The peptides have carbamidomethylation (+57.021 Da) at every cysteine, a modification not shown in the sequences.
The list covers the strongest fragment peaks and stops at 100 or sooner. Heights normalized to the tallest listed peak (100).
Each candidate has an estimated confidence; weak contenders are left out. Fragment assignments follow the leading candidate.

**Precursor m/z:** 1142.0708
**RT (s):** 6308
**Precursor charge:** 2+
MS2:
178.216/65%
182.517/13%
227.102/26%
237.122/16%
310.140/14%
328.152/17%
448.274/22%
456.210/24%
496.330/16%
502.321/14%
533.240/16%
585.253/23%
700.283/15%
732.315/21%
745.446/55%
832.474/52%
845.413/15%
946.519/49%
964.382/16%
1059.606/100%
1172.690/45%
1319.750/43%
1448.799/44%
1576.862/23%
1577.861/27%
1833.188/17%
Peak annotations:
* 448.274 = y4
* 745.446 = y7 +PTV
* 832.474 = y8 +S
* 946.519 = y9 +N
* 1059.606 = y10 +L
* 1172.690 = y11 +I
* 1319.750 = y12 +F
* 1448.799 = y13 +E
* 1576.862 = y14 +Q
* 964.382 = b8
* 237.122 = a2
* 227.102 = int(PE)
* 310.140 = int(PET-18)
* 328.152 = int(PET)
* 456.210 = int(PETQ)
* 585.253 = int(PETQE)
* 732.315 = int(PETQEF)
* 1577.861 = y14+i
Best candidate: TYDPETQEFILNSPTVTSIK
Posterior probability: 90%
Molecular formula: C102H159N23O36
Theoretical neutral mass: 2282.1318 Da
Precursor mass error: -2.1 ppm
Share of listed intensity explained: 78%
Observed mass: 2282.127 Da
Specificity: one end was not made by the enzyme

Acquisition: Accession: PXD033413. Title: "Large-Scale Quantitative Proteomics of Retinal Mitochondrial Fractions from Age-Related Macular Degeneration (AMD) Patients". The sample analysed here came from Homo sapiens. Experimental condition: material: retinal pigment epithelium, organelle-enriched fraction; clinical group: early AMD (Minnesota Grading System stage 2). For digestion, trypsin was used. Recorded on Orbitrap Fusion Lumos.